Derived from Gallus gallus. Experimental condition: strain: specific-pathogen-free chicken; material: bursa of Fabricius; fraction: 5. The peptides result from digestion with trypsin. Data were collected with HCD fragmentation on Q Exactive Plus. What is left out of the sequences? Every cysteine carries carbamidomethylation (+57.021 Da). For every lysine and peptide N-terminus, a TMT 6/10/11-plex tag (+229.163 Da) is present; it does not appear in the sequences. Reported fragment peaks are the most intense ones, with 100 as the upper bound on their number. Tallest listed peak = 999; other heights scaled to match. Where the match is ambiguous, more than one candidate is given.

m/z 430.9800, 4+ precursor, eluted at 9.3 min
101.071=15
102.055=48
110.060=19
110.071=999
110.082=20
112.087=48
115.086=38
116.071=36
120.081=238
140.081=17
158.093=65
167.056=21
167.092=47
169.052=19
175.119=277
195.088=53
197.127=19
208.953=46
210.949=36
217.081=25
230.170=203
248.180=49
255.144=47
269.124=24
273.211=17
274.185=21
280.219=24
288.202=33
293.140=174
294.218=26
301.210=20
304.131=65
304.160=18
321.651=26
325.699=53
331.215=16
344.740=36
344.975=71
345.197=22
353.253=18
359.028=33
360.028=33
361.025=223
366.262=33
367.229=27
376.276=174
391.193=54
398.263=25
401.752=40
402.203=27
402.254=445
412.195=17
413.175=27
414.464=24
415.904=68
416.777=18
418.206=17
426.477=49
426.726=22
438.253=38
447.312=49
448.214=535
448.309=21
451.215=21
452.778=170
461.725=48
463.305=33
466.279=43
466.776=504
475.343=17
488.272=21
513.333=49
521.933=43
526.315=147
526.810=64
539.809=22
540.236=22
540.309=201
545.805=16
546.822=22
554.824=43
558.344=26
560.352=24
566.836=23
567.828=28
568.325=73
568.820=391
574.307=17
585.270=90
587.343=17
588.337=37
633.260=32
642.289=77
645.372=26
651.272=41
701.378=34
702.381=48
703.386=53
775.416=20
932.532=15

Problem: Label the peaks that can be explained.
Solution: 110.071 (imm(H)), 448.214 (y4), 466.776 (b4 2+), 402.254 (b3 2+), 568.820 (b6 2+), 175.119 (y1), 120.081 (imm(F)), 230.170 (intact tag), 540.309 (b5 2+), 293.140 (y5 2+), 585.270 (y5), 642.289 (y6), 158.093 (y1-NH3), 391.193 (y3), 195.088 (internal-GH), 426.477 (parent-H2O 4+), 112.087 (imm(R-NH3)), 102.055 (imm(E)), 167.092 (internal-GH-CO), 344.740 (b2 2+), 294.218 (b1 2+), 321.651 (y6 2+), 217.081 (internal-TD), 426.726 (parent-NH3 4+), 304.160 (y2), 574.307 (parent 3+)

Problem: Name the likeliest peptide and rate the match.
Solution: KTDEFGHGSER
Match confidence: 99%

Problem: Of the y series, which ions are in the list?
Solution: y1, y2, y3, y4, y5 and y6.

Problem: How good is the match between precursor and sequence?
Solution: The calculated value is m/z 430.9809, and the resulting error is -2.1 ppm.

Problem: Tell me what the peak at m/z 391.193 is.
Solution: m/z 391.193 represents y3, namely the last 3 residues (SER), charge 1+.